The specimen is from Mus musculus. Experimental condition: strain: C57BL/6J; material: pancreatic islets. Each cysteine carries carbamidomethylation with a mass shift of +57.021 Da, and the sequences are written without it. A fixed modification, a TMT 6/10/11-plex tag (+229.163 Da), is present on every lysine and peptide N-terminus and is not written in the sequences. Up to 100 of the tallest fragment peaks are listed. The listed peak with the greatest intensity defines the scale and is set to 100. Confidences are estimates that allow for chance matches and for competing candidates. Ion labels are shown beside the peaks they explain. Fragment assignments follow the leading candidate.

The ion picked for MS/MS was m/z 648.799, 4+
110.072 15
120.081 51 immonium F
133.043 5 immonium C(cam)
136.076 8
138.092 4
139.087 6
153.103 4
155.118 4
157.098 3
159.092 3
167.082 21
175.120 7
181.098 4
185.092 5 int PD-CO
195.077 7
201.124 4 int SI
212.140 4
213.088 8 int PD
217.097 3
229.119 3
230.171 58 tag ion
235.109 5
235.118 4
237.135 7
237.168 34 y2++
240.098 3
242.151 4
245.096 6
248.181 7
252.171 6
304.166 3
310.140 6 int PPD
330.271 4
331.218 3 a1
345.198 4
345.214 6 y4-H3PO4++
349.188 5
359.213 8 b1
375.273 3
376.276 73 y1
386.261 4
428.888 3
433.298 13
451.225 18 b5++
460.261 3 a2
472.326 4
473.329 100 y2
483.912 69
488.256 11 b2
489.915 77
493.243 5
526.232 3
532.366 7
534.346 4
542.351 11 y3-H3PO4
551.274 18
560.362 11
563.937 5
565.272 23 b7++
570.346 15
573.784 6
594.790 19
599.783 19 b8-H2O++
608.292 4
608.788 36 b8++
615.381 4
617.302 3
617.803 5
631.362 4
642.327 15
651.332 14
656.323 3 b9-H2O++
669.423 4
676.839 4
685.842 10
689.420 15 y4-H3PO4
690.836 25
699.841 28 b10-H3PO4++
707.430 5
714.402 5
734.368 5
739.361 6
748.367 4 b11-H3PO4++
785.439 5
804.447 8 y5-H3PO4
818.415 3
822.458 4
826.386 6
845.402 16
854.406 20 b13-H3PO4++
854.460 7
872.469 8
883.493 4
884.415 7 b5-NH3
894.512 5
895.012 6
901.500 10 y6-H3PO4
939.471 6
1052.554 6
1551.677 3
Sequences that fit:
  EECPRPMSIS(ph)PPDFS(ph)PK	weak
  EECPRPMS(ph)ISPPDFS(ph)PK	very weak
Positional isomers that this scan does not fully resolve.
Source protein: Microtubule-associated protein 1B (Map1b, P14873)
Position in protein: 1607-1623
Neutral mass: 2591.167 Da